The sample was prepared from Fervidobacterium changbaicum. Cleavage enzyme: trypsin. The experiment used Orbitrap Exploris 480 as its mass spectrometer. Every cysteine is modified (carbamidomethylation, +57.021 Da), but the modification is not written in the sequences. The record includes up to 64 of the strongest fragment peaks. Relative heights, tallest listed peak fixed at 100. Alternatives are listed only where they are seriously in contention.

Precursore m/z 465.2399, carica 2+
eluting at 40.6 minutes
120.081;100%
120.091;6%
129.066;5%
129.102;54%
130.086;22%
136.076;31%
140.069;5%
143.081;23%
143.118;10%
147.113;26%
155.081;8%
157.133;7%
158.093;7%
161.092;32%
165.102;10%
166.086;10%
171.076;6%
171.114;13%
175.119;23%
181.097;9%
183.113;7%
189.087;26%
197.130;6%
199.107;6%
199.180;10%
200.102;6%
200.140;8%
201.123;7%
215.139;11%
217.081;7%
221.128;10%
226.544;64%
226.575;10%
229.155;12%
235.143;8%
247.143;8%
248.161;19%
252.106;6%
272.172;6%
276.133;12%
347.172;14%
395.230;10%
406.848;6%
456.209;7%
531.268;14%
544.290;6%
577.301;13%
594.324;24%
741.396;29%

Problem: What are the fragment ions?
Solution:
147.113: y1 +K
248.161: y2 +T
395.230: y3 +F
594.324: y5 +QA
741.396: y6 +F
189.087: b2 +ST
129.102: y1-H2O
130.086: y1-NH3
577.301: y5-NH3
171.076: b2-H2O
161.092: a2
347.172: internal FQA
120.081: immonium F

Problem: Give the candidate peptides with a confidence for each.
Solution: STFQAFTK - 0.99